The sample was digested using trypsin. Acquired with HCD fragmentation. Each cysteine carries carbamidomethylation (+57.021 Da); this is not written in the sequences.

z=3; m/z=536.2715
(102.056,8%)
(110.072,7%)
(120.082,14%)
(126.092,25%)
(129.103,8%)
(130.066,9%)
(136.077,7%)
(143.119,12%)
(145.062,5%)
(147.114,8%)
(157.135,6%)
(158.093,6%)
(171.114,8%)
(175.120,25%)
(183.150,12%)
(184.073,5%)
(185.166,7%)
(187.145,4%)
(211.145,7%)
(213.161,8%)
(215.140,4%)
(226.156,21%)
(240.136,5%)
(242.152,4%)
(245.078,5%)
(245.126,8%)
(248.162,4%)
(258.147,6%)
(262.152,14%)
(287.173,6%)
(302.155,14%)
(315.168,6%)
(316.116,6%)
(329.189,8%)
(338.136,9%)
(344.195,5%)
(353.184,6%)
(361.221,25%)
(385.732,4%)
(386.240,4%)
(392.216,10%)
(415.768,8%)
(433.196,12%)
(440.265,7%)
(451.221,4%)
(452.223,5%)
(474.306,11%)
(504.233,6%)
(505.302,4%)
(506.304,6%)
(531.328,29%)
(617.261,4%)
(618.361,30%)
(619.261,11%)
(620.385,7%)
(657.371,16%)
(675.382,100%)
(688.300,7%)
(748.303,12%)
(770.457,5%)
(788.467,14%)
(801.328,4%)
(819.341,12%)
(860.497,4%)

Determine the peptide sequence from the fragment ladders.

Precursor record: m/z 536.2715 | charge 3+ | neutral mass 1605.793 Da.

y series, read from the C-terminus, beginning at water plus a proton (19.018):
y1 175.120: +156.102 = R
y2 262.152: +87.032 = S
y3 361.221: +99.069 = V
y4 474.306: +113.085 = L/I
y5 531.328: +57.022 = G
y6 618.361: +87.033 = S
y7 675.382: +57.021 = G
y8 788.467: +113.085 = L/I
Beyond the last y ion, up to the whole peptide (MH+): 818.33 = an open gap

b ladder, read from the N-terminal end, beginning with a proton (1.007):
b? 171.114: +170.107 = a gap (could be A + V, or G + L/I, in either order)
b? 302.155: +131.041 = M
b? 433.196: +131.041 = M
b? 504.233: +71.037 = A
b? 619.261: +115.028 = D
b? 748.303: +129.042 = E
b? 819.341: +71.038 = A

Sequence with mass gaps: [gap 170.107]MMADEALGSGLVSR. L stands for leucine or isoleucine, which have the same mass.

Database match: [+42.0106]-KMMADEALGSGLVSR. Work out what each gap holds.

- [+42.0106]-K: calculated 170.106, observed 170.107
Peptide mass: 1605.785 Da (calculated).

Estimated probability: 99%
Fragment annotation: 175.120 -> y1+; 262.152 -> y2+; 361.221 -> y3+; 474.306 -> y4+; 531.328 -> y5+; 618.361 -> y6+; 675.382 -> y7+; 788.467 -> y8+; 171.114 -> b1+; 302.155 -> b2+; 433.196 -> b3+; 504.233 -> b4+; 619.261 -> b5+; 748.303 -> b6+; 819.341 -> b7+; 158.093 -> y1-NH3+; 245.126 -> y2-NH3+; 344.195 -> y3-NH3+; 657.371 -> y7-H2O+; 329.189 -> y7-H2O++; 770.457 -> y8-H2O+; 385.732 -> y8-H2O++; 801.328 -> b7-H2O+; 143.119 -> a1+; 145.062 -> internal-GS; 185.166 -> internal-LV-CO; 213.161 -> internal-LV; 240.136 -> internal-LGS-H2O; 242.152 -> internal-ALG; 245.078 -> internal-DE; 258.147 -> internal-LGS; 315.168 -> internal-LGSG; 316.116 -> internal-ADE; 102.056 -> imm. E